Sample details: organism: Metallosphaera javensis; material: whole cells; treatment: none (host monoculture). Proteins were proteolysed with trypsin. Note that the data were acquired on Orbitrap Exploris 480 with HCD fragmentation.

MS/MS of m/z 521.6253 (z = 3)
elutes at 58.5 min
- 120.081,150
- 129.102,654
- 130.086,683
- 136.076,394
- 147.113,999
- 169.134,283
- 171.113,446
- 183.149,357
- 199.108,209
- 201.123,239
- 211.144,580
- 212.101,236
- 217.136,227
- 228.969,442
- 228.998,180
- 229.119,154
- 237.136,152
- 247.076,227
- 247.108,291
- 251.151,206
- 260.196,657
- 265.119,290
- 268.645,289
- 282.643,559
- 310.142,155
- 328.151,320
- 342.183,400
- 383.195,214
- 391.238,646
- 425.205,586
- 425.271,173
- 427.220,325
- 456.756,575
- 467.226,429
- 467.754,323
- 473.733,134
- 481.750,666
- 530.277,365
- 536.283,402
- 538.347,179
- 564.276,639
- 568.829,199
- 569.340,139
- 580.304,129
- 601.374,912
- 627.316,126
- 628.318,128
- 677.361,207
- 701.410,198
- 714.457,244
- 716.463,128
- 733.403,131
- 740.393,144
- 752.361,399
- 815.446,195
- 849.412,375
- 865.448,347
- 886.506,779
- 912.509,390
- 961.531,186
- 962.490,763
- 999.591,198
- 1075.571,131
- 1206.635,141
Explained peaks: 129.10 is y1-H2O, 130.09 is y1-NH3, 147.11 is y1, 171.11 is a2, 183.15 is int(IP-CO), 199.11 is b2, 201.12 is int(EV-CO), 211.14 is int(IP), 229.12 is int(EV), 237.14 is int(VH), 251.15 is int(HI), 260.20 is y2, 282.64 is b5++, 310.14 is b3-H2O, 328.15 is b3, 342.18 is int(PIM), 383.20 is int(GDIP), 391.24 is y3, 425.21 is b8++, 427.22 is b4, 467.23 is int(TEVH), 481.75 is b9++, 530.28 is b10++, 536.28 is a5, 564.28 is b5, 568.83 is y10++, 601.37 is y5, 677.36 is b6, 714.46 is y6, 733.40 is y13++, 849.41 is b8, 886.51 is y8, 962.49 is b9, 999.59 is y9
Top candidate: PTEVHIGDIPIMLK
Posterior probability: 0.99
Alternative assignments: n/a
Formula: C71H119N17O20S; Monoisotopic mass: 1561.8538 Da; Precursor error: +0.2 ppm; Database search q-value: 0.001; Measured neutral mass: 1561.854 Da; Specificity: one end was not made by the enzyme; Stretches of unproven order: G7-D8